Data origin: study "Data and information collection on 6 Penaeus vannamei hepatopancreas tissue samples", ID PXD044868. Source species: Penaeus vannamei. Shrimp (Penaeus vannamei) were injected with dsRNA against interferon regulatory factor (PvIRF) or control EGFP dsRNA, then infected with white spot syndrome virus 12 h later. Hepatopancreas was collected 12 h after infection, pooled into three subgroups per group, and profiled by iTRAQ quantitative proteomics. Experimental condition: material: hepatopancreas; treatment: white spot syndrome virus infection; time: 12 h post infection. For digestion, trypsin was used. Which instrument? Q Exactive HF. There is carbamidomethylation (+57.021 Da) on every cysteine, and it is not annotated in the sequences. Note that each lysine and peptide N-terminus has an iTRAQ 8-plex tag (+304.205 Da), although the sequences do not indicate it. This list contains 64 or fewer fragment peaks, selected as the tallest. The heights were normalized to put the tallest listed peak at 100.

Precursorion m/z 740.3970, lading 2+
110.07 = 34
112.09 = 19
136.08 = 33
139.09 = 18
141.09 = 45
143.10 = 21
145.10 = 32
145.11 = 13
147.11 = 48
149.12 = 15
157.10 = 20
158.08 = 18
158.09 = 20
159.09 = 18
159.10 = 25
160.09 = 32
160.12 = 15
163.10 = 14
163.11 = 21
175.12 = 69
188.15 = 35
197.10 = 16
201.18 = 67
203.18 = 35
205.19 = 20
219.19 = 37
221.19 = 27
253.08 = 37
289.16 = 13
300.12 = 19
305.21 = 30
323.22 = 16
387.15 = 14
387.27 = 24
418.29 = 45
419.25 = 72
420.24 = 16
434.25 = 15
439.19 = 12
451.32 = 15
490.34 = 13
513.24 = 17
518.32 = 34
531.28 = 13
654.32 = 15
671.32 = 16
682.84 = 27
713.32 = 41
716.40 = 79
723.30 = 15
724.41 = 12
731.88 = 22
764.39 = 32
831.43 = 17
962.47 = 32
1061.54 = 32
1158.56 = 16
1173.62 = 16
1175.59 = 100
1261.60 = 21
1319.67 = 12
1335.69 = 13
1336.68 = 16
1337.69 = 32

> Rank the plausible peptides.
1) NVMDLNSLGGR	0.99

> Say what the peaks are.
112.09 immonium R-NH3, 158.09 y1-NH3, 175.12 y1, 289.16 y3, 419.25 b1, 518.32 b2, 531.28 y10²⁺, 716.40 y7, 731.88 parent-NH3²⁺, 764.39 b4, 831.43 y8, 962.47 y9, 1061.54 y10, 1173.62 b8-H2O

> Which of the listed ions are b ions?
b1, b2 and b4.

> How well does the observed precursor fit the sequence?
Computed m/z 740.3982, giving -1.6 ppm error.

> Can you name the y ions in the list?
y1, y3, y7, y8, y9 and y10.